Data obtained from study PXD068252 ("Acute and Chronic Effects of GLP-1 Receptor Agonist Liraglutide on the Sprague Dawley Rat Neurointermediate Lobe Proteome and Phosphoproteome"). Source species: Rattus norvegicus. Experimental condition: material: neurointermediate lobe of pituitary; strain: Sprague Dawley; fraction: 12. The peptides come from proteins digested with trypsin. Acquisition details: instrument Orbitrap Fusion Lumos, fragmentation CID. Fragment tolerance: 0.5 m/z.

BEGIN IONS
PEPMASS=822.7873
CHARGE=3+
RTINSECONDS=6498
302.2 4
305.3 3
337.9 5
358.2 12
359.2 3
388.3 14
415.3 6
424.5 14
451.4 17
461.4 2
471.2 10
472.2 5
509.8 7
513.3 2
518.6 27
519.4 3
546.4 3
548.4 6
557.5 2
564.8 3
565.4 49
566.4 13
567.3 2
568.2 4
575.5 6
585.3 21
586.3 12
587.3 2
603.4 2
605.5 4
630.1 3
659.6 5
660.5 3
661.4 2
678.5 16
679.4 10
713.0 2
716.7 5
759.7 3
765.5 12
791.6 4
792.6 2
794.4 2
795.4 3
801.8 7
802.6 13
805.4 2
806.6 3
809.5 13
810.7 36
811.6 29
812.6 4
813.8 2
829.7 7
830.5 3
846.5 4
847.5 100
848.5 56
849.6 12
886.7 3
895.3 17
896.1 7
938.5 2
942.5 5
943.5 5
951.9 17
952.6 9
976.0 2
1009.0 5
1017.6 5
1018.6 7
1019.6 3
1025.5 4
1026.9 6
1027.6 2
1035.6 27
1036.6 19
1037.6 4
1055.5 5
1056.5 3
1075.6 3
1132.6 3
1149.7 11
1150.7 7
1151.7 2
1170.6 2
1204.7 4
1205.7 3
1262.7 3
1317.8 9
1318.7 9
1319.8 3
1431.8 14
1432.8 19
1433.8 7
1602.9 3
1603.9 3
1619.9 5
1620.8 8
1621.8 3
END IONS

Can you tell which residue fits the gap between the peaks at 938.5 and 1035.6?
Gap 97.1: proline (P), residue mass 97.1.

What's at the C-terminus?
Lysine (K).

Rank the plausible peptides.
[Acetyl]-MQLK[TMTpro]PMEINPEMLNK[TMTpro]
ID confidence: 0.99

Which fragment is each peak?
{"b2": 302.2, "b3": 415.3, "b4++": 424.5, "y1": 451.4, "y6++": 518.6, "y2-NH3": 548.4, "y2": 565.4, "y2 isotope": 566.4, "y7++": 575.5, "y3": 678.5, "y4": 809.5, "y11++": 810.7, "b4": 847.5, "b4 isotope": 848.5, "b12++": 895.3, "y5": 938.5, "b13++": 951.9, "y6": 1035.6, "y6 isotope": 1036.6, "b6": 1075.6, "y7": 1149.7, "y7 isotope": 1150.7, "b7": 1204.7, "b7 isotope": 1205.7, "y8": 1262.7, "b8": 1317.8, "b9": 1431.8, "y11-NH3": 1602.9, "y11-NH3 isotope": 1603.9, "y11": 1619.9}

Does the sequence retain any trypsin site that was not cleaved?
Zero missed sites.